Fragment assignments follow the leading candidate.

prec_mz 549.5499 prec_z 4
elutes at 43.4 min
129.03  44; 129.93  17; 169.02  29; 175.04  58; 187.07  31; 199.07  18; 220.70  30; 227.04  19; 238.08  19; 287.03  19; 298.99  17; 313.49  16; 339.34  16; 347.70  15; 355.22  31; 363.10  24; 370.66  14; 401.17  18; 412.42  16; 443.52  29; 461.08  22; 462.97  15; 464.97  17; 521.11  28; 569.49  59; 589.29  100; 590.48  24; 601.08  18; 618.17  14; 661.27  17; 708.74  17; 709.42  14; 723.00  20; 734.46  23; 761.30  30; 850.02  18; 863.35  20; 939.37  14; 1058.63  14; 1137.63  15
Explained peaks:
175.04  y1 +R
238.08  y4(2+) +NVS
589.29  y6 +GG
761.30  y8 +TA
1058.63  y11 +PVT
129.03  b2(2+) +KK
939.37  b10
1137.63  b12 +VV
618.17  b13(2+) +P
412.42  b13(3+)
569.49  b12(2+) or b6
590.48  y6 M+1
Top hit: KKPTGGEGPSVVPVTTAGGNVSR [0.90]
PTMs: none
Formula: C93H159N29O32
Monoisotopic mass: 2194.1706 Da
Precursor error: -0.0 ppm
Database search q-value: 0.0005
Species: Danio rerio
Order not fixed by the main ion series: P3-S10, V14-T15, T16-A17, N20-S22

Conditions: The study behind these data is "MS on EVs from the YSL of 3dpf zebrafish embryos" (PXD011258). The biological material was derived from Danio rerio. Proteins were digested with trypsin. The spectra come from LTQ Orbitrap, and fragmentation was by HCD. Fragment tolerance: 0.5 m/z.